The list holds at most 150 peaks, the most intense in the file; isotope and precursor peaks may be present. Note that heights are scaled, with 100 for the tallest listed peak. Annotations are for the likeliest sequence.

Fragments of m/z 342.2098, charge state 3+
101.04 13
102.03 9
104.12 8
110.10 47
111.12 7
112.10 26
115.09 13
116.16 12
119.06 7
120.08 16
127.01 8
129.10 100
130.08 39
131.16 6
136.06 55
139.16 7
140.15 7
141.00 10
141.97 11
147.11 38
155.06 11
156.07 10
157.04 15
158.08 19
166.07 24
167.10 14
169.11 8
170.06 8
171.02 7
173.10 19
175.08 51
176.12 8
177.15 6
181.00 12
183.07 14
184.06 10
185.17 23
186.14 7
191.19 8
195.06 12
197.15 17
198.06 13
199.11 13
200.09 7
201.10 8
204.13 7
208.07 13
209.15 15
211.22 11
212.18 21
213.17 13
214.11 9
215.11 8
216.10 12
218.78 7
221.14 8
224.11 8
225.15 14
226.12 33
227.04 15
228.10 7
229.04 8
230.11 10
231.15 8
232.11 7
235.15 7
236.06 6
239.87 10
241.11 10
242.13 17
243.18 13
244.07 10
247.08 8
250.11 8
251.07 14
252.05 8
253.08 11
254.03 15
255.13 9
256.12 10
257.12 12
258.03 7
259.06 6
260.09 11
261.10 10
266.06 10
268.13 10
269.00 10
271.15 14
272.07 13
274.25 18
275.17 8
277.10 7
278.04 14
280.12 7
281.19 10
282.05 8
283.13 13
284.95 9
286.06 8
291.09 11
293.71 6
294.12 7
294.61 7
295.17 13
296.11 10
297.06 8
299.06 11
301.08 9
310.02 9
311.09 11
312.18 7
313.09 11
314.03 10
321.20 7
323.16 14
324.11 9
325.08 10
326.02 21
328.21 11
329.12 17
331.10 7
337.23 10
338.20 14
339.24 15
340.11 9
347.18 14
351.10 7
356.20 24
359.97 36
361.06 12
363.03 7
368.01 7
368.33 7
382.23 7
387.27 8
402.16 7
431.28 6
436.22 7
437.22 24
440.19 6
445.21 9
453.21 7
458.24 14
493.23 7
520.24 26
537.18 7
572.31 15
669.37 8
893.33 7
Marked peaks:
- y(1), 147.11
- y(2), 260.09
- y(3), 347.18
- y(5), 572.31
- y(6), 669.37
- b(3), 356.20
- b(4), 453.21
- y(1)-H2O, 129.10
- b(2)-H2O, 224.11
- a(3), 328.21
- b(2) or y(2)-H2O, 242.13
Candidate sequences:
1. LKNPPQSLK: 0.99
Modifications: none | Formula: C46H81N13O13 | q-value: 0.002 | Protein's organism: Escherichia coli | Neutral mass: 1023.608 Da

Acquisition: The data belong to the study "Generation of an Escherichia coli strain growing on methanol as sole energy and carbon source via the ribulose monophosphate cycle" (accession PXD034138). The biological source of the sample is Escherichia coli. Conditions of this sample: material: cells. Digest: trypsin. Acquired on Orbitrap Fusion Lumos. Fragment tolerance: 0.5 m/z.